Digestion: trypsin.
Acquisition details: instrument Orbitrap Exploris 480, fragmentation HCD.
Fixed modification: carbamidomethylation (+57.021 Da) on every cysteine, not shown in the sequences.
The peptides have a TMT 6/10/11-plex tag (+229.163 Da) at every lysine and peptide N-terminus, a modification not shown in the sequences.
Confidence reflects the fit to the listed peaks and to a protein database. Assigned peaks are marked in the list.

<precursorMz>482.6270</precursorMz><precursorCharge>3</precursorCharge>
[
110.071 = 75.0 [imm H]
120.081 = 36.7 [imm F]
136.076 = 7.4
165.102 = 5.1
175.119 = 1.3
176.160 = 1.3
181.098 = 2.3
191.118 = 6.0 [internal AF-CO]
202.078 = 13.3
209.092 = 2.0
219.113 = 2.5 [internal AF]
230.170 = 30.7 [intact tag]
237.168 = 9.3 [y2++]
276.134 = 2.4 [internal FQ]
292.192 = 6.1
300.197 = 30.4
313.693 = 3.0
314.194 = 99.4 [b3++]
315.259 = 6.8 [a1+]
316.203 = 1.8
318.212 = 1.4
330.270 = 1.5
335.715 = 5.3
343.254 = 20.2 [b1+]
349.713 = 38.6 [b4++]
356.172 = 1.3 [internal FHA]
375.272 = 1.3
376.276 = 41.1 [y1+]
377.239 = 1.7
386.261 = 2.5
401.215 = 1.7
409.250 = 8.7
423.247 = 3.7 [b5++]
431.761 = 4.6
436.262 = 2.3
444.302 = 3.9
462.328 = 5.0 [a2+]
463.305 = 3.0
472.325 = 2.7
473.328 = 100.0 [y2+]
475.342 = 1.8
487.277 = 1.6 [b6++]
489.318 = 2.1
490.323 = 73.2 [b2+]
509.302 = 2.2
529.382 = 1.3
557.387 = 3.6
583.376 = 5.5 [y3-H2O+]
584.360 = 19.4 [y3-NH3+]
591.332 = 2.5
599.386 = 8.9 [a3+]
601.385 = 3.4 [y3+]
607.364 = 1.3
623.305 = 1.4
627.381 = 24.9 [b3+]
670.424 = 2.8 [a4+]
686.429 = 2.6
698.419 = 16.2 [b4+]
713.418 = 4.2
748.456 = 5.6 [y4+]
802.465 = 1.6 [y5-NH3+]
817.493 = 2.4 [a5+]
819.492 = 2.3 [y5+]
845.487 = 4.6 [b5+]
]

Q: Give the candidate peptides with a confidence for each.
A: IFHAFQPK
Conf.: very strong, 99%

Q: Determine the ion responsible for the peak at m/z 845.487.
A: m/z 845.487 is due to b5+, that is, the first 5 residues (IFHAF), charge 1+.

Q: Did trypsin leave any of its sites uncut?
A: Zero missed sites.